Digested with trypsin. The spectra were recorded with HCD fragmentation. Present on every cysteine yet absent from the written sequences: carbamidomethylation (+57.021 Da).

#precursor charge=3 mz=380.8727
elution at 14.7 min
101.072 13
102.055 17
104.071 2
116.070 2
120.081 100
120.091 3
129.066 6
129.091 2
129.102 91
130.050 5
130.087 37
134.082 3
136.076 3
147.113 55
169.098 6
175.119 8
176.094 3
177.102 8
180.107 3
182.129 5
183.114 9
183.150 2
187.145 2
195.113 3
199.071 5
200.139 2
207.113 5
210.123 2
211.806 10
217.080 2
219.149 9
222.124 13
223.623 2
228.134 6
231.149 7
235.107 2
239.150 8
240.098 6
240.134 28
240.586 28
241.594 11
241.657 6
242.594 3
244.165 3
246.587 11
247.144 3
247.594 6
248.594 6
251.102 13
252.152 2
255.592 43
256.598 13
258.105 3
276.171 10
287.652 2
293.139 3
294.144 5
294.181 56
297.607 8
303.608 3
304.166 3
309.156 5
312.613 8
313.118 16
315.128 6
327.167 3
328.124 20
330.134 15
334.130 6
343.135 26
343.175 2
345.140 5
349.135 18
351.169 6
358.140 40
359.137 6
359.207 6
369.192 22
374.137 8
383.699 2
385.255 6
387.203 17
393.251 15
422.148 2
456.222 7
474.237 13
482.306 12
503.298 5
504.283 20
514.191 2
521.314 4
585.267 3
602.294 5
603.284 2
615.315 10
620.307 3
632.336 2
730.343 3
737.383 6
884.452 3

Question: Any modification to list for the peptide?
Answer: The answer is no.

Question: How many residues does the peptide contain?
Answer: The peptide has 9 residues.

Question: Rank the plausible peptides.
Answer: QKFSEQVFK
Confidence: 99%

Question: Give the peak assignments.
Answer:
* 101.072 = a1
* 102.055 = immonium E
* 120.081 = b2-H2O 2+
* 129.102 = y1-H2O
* 130.087 = y1-NH3
* 147.113 = y1
* 239.150 = b2-H2O
* 240.134 = b2-NH3
* 276.171 = y2-H2O
* 294.181 = y2
* 345.140 = int(SEQ)
* 369.192 = y6 2+
* 387.203 = b3-NH3
* 393.251 = y3
* 474.237 = b4-NH3
* 503.298 = y4-H2O
* 504.283 = y4-NH3
* 521.314 = y4
* 602.294 = b5-H2O
* 603.284 = b5-NH3
* 620.307 = b5
* 632.336 = y5-H2O
* 730.343 = b6-H2O
* 737.383 = y6
* 884.452 = y7

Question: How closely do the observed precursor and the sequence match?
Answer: The calculated m/z is 380.8731, so the error is -1.1 ppm.